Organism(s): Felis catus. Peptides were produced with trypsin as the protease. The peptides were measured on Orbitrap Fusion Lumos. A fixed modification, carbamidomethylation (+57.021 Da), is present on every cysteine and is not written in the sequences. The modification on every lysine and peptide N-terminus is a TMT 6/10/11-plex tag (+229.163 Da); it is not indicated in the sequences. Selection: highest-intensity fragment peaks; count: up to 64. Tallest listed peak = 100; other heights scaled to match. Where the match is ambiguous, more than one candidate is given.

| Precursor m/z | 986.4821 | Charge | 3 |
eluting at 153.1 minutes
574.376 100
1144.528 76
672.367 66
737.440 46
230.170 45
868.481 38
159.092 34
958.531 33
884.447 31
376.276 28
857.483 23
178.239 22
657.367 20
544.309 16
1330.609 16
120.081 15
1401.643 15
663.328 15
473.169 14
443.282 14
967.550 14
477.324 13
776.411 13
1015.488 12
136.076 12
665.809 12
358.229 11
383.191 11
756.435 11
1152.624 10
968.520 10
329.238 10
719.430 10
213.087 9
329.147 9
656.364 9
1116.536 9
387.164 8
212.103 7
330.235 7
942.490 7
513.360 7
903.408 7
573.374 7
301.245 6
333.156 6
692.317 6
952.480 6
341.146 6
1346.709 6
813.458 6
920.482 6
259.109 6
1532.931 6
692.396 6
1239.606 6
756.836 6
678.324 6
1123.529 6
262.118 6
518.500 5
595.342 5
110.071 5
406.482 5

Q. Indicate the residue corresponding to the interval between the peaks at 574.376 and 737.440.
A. Here the gap is 163.064, a match for tyrosine (Y) with its residue mass of 163.063.

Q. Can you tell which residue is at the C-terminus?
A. Lysine, i.e. K.

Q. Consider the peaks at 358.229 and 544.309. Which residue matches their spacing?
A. It works out to 186.080, which fits tryptophan (W) (residue mass 186.079).

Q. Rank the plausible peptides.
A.
1. QWQPDMEWAEQFGGAVMYPTK, 99%

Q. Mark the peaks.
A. 574.376 (y3); 1144.528 (b7); 672.367 (b3); 737.440 (y4); 230.170 (tag ion); 868.481 (y5); 159.092 (W immonium); 884.447 (b5); 376.276 (y1); 544.309 (b2); 1330.609 (b8); 120.081 (F immonium); 1401.643 (b9); 473.169 (int(PDME)); 967.550 (y6); 477.324 (y2); 1015.488 (b6); 136.076 (Y immonium); 358.229 (b1); 1152.624 (y9); 719.430 (y4-H2O); 213.087 (int(PD)); 329.147 (int(AEQ)); 1116.536 (a7); 387.164 (int(EWA)); 330.235 (a1); 333.156 (int(QFG)); 341.146 (int(QPD)); 262.118 (int(FGG))